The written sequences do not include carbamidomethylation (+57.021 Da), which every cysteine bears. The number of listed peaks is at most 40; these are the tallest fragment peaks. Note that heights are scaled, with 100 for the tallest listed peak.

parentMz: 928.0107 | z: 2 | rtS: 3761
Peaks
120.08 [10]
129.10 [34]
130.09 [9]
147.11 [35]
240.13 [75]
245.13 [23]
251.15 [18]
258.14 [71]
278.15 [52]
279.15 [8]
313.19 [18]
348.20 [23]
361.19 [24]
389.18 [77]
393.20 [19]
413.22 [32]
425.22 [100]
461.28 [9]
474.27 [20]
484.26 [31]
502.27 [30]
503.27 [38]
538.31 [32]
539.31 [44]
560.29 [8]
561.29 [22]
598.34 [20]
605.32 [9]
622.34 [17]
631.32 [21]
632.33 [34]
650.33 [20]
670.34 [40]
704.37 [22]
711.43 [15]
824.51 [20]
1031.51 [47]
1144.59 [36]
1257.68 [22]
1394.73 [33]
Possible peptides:
1. PLHLHIIPTEPFPTSR (prob. 0.90)
Modified residues: none
Chemical formula: C87H135N23O22
Error: -4.5 ppm
Cleavages seen: 6 of 15
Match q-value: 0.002
Protein: RNA helicase aquarius (Aqr, Q8CFQ3)
Protein's organism: Mus musculus
Precursor neutral mass: 1854.007 Da
Peak labels:
y6+ 704.37
y9+ 1031.51
y10+ 1144.59
y11+ 1257.68
y12+ 1394.73
b3+ 348.20
b4+ 461.28
b5+ 598.34
b6+ 711.43
b7+ 824.51
imm F 120.08

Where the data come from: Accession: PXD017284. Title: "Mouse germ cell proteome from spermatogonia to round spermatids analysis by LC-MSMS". Sample: Mus musculus. Sample conditions: material: male germ cells; fraction: fraction 5. The peptides come from proteins digested with trypsin. Precursors were fragmented using HCD; instrument: Q Exactive HF.